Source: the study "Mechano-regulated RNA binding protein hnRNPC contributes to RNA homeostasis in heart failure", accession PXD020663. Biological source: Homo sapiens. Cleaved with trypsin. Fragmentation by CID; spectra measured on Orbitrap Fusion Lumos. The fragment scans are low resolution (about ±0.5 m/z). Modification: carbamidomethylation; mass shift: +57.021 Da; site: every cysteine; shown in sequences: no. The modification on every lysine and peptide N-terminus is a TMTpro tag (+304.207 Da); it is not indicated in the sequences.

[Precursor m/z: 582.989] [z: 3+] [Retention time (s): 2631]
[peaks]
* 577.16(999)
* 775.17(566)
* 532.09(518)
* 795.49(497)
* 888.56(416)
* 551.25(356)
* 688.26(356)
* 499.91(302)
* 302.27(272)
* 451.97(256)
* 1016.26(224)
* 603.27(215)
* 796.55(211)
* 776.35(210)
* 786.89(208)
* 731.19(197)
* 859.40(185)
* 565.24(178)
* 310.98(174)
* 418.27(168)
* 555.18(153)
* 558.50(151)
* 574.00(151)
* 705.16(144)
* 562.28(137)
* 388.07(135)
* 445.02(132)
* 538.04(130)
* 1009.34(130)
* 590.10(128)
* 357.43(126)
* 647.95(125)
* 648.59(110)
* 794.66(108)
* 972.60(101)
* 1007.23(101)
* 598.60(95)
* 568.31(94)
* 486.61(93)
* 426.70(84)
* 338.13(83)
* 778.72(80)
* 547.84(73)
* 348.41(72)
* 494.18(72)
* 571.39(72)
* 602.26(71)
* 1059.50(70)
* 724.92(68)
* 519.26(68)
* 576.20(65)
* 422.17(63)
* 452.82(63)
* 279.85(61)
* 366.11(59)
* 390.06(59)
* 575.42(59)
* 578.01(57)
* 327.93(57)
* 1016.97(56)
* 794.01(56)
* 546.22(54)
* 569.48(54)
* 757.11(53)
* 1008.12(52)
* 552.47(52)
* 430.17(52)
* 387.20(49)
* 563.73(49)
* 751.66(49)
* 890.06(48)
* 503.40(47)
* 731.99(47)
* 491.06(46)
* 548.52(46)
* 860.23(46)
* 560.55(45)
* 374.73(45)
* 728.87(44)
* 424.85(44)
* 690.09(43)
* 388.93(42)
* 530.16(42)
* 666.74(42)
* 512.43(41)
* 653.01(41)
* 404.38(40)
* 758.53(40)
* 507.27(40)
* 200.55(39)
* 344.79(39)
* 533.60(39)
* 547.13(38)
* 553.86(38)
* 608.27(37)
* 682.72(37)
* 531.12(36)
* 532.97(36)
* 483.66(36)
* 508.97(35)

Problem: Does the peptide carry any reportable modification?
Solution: No, there is none to report.

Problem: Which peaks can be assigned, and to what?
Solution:
| m/z | ion |
|---|---|
| 338.13 | y2 |
| 388.07 | y6²⁺ |
| 418.27 | b1 |
| 445.02 | y7²⁺ |
| 451.97 | y3 |
| 452.82 | y3 13C |
| 486.61 | b6²⁺ |
| 499.91 | y8-H2O²⁺ |
| 532.09 | b2 |
| 532.97 | b2 13C |
| 551.25 | y4 |
| 577.16 | parent-H2O³⁺ |
| 598.60 | b8²⁺ |
| 603.27 | b3 |
| 608.27 | y10²⁺ |
| 648.59 | b9²⁺ |
| 688.26 | y5 |
| 705.16 | b10²⁺ |
| 731.19 | b4 |
| 731.99 | b4 13C |
| 775.17 | y6 |
| 776.35 | y6 13C |
| 786.89 | b11²⁺ |
| 859.40 | b5 |
| 860.23 | b5 13C |
| 888.56 | y7 |
| 972.60 | b6 |
| 1016.26 | y8 |
| 1059.50 | b7 |

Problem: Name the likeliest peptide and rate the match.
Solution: {"INAQQLSHVNYR": 0.99}